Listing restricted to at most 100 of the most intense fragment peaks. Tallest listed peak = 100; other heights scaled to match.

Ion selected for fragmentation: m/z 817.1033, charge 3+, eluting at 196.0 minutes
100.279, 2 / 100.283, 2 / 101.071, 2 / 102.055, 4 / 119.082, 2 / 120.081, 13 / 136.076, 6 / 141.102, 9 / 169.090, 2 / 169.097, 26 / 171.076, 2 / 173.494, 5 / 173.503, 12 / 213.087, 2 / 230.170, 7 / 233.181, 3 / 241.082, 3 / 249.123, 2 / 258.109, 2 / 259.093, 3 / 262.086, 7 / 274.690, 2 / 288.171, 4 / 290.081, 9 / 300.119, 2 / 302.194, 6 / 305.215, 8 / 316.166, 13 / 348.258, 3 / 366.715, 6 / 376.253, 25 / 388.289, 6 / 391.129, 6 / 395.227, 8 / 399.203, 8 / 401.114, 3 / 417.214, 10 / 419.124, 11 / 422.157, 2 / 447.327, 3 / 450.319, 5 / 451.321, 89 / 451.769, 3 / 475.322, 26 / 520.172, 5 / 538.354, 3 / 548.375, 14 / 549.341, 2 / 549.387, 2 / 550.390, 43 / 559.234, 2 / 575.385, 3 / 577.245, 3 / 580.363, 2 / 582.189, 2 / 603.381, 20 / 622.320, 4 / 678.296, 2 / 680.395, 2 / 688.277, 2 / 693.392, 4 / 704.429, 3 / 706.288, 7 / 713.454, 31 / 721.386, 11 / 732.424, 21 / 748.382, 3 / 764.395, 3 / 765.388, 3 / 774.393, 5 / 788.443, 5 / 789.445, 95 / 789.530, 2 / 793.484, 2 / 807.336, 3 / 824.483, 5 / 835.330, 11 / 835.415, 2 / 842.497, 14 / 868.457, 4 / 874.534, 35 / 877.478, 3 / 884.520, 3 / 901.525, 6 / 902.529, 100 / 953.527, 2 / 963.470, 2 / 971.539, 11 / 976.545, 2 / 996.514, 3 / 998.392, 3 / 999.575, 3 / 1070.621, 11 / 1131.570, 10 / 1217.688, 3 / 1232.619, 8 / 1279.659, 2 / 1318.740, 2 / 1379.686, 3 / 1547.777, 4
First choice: (tmtpro)-AVQEGIPAFTC(cam)EEYVK(tmtpro) (near certain)
Molecular formula: C98[13C]14H175N21[15N]4O33S | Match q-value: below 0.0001 | From protein: Exosome complex exonuclease RRP44 (Dis3, Q9CSH3) | Residues: 184-199 | Neutral mass: 2448.288 Da | Stretches of unproven order: none
Peaks accounted for: 451.32 [y1] | 550.39 [y2] | 713.45 [y3] | 842.50 [y4] | 971.54 [y5] | 1131.57 [y6] | 1232.62 [y7] | 1379.69 [y8] | 1547.78 [y10] | 774.39 [y10(2+)] | 376.25 [b1] | 475.32 [b2] | 603.38 [b3] | 732.42 [b4] | 789.45 [b5] | 902.53 [b6] | 999.58 [b7] | 1070.62 [b8] | 1217.69 [b9] | 1318.74 [b10] | 824.48 [y4-H2O] | 953.53 [y5-H2O] | 765.39 [y10-H2O(2+)] | 884.52 [b6-H2O] | 348.26 [a1] | 447.33 [a2] | 575.39 [a3] | 704.43 [a4] | 874.53 [a6] | 141.10 [internal PA-CO] | 169.10 [internal PA] | 241.08 [internal EE-H2O] | 249.12 [internal FT] | 258.11 [internal QE] | 259.09 [internal EE] | 262.09 [internal TC(cam)] | 290.08 [internal C(cam)E] | 316.17 [internal PAF] | 391.13 [internal TC(cam)E] | 401.11 [internal C(cam)EE-H2O] | 417.21 [internal PAFT] | 419.12 [internal C(cam)EE] | 422.16 [internal EEY] | 520.17 [internal TC(cam)EE] | 577.25 [internal PAFTC(cam)] | 582.19 [internal C(cam)EEY] | 706.29 [internal PAFTC(cam)E] | 101.07 [immonium Q] | 102.06 [immonium E] | 120.08 [immonium F] | 136.08 [immonium Y] | 305.22 [cleaved tag]

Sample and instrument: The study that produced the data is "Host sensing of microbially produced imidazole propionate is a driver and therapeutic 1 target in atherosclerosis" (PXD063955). The sample comes from Mus musculus. The peptides result from digestion with trypsin. Run on Orbitrap Fusion, fragmented with HCD.